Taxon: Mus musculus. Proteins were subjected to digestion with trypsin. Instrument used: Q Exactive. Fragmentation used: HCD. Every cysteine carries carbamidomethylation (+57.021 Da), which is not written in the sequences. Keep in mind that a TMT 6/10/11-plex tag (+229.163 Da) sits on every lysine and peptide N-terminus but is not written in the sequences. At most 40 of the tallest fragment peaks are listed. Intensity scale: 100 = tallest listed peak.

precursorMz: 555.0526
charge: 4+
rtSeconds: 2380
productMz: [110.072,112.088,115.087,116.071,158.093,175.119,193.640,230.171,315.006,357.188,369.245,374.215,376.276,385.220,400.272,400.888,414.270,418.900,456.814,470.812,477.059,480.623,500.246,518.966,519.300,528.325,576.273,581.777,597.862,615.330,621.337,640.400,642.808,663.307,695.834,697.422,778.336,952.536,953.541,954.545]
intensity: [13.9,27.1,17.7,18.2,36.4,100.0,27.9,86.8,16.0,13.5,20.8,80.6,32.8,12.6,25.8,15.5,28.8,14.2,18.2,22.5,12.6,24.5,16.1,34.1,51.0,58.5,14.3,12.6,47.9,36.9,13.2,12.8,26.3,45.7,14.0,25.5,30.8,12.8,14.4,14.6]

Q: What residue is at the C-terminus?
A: Arginine (R).

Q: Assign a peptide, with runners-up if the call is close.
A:
  RLTGGLLDRLDDSSDQAR, probability 99%

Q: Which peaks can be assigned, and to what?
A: 175.119 y1; 230.171 intact tag; 374.215 y3; 528.325 b8(2+); 519.300 b12(3+)+i; 597.862 b9-17(2+); 663.307 y6; 615.330 b15(3+); 158.093 y1-17; 518.966 b12(3+); 778.336 y7; 414.270 b6(2+); 193.640 b1(2+); 112.088 immonium R-17; 697.422 b5-17; 480.623 b11(3+); 470.812 b7(2+); 500.246 internal-DRLD; 576.273 y5; 695.834 y12(2+); 357.188 y3-17; 640.400 b4-17; 385.220 internal-LDR; 581.777 y10(2+)

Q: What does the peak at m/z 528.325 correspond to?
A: What appears at m/z 528.325 is b8(2+), namely the first 8 residues (RLTGGLLD), charge 2+.

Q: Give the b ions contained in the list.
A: b1, b6, b7, b8, b11, b12 and b15.

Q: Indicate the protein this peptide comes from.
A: Ankyrin-3 (Ank3, G5E8K5), residues 1801 to 1818.

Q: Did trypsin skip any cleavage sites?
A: Missed after R1 and R9; count 2.